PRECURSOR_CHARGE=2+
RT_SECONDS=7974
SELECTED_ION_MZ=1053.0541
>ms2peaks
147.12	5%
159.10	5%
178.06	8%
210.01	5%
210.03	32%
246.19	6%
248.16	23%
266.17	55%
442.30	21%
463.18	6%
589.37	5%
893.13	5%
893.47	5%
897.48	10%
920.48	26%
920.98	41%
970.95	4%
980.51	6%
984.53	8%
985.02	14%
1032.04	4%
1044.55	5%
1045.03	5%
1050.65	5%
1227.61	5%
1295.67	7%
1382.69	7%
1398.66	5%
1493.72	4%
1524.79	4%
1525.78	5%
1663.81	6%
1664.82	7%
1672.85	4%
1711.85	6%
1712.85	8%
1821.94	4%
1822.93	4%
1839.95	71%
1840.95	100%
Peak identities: 442.30 y_4 | 589.37 y_5 +F | 1524.79 y_13 | 1839.95 y_16 +PAF | 920.48 y_16++ | 984.53 y_17++ +K | 1663.81 b_14 | 1821.94 y_16-H2O | 1822.93 y_16-NH3 | 1044.55 prec-NH3++ | 920.98 y_16++ 13C | 985.02 y_17++ 13C | 1525.78 y_13 13C | 1664.82 b_14 13C | 1840.95 y_16 13C
Candidate: HKPAFTEEDVLNIFPVVK and a sodium ion in place of a proton (+21.982 Da), position not fixed by the fragments
P(correct): 0.40
Observed mass: 2104.094 Da

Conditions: Species listed for the study: Homo sapiens and Mus musculus. Enzyme: trypsin. Acquired on Q Exactive.